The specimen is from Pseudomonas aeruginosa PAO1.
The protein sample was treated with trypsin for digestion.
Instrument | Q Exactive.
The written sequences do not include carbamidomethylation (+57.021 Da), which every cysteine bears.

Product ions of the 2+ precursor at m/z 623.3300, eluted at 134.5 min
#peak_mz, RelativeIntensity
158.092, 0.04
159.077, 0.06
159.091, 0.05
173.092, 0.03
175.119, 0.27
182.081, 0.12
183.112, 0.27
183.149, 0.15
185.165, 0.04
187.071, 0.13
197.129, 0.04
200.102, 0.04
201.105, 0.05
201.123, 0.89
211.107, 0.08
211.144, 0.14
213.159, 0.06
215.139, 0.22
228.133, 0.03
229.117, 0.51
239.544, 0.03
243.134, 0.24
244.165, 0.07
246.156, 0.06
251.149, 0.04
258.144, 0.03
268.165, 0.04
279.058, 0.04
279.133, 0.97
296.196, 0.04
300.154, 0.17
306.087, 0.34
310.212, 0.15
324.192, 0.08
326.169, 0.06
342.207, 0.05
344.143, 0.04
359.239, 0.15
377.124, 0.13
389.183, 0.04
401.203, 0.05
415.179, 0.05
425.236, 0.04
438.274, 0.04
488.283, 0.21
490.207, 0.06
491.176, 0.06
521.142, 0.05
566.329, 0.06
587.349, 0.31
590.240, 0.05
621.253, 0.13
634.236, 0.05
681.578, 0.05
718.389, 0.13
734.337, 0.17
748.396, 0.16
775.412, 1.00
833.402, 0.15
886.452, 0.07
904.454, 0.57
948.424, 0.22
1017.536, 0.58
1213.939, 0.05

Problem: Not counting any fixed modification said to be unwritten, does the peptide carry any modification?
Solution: No, none.

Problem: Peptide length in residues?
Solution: Peptide length = 11 residues.

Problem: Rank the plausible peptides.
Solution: EVLEGMVELAR
Match confidence: 99%

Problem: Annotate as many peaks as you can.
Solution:
* 175.119 = y1
* 246.156 = y2
* 359.239 = y3
* 488.283 = y4
* 587.349 = y5
* 718.389 = y6
* 775.412 = y7
* 904.454 = y8
* 1017.536 = y9
* 229.117 = b2
* 158.092 = y1-NH3
* 886.452 = y8-H2O
* 211.107 = b2-H2O
* 324.192 = b3-H2O
* 201.123 = a2
* 159.077 = internal EG-CO
* 185.165 = internal VL-CO
* 187.071 = internal EG
* 213.159 = internal VL
* 215.139 = internal LE-CO
* 243.134 = internal LE
* 300.154 = internal LEG